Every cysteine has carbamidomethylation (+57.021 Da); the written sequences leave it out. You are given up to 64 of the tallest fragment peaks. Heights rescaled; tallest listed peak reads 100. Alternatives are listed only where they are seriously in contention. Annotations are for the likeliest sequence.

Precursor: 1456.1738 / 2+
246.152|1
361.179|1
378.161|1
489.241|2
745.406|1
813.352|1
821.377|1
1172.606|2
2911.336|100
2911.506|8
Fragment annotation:
246.152  y2 +AR
361.179  y3 +D
489.241  y4 +Q
2911.336  precursor
First choice: CLATPEGQSTYGMIACIGQEVGVQDAR 60%
Observed mass: 2910.333 Da

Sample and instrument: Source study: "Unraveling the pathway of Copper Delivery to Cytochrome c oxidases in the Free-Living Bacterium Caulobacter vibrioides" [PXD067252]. Taxonomy: Caulobacter vibrioides NA1000. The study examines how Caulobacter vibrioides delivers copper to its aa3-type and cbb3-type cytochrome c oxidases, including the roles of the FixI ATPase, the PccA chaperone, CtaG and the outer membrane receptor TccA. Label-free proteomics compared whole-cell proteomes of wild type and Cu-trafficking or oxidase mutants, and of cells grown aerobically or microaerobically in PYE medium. Sample conditions: strain: NA1000; material: whole cells. The sample was digested using trypsin. The instrument used was timsTOF Pro.